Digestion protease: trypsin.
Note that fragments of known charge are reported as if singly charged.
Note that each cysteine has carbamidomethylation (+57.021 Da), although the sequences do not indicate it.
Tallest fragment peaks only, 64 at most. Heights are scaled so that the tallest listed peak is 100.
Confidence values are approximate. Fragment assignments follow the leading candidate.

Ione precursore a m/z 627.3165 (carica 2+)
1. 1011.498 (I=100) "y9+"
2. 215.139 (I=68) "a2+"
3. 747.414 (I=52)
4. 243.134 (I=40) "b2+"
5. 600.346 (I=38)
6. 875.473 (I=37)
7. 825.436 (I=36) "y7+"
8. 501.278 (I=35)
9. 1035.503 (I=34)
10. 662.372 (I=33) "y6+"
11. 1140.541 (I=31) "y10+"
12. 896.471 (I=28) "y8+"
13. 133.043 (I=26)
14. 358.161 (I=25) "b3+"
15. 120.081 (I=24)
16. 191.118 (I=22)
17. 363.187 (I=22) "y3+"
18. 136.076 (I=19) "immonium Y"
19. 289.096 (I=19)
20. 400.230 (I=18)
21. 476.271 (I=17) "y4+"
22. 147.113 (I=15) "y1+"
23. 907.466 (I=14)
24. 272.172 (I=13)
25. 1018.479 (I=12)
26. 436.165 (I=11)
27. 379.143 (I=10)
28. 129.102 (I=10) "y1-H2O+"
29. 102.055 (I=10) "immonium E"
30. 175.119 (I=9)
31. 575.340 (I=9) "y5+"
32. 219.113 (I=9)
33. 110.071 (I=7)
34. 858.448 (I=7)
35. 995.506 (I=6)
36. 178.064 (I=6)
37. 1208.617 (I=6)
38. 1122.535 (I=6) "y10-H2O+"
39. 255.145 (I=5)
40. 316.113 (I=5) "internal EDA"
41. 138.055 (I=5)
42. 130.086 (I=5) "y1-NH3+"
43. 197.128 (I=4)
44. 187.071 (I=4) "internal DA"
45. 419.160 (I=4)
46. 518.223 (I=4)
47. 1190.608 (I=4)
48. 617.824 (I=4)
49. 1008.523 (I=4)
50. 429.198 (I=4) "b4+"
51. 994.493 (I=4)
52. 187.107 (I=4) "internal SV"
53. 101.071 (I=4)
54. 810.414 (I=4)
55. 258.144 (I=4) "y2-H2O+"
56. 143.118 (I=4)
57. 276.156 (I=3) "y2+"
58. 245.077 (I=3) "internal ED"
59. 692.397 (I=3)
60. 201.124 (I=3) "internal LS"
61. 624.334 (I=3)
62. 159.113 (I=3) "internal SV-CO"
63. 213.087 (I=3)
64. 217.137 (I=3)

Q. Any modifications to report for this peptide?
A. No, nothing to report.

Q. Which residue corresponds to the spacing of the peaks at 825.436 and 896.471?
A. Taking the difference yields 71.035, in agreement with alanine (A), residue mass 71.037.

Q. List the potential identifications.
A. LEDAYSVLSEK
Probability: 99%

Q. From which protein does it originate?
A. Nuclear-pore anchor (LOC104243124, A0A1U7XX72, Nicotiana sylvestris), residues 465 to 475 (shared; other genes: 4).

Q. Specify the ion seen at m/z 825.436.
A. The peak at m/z 825.436 is y7+: the last 7 residues (YSVLSEK), charge 1+.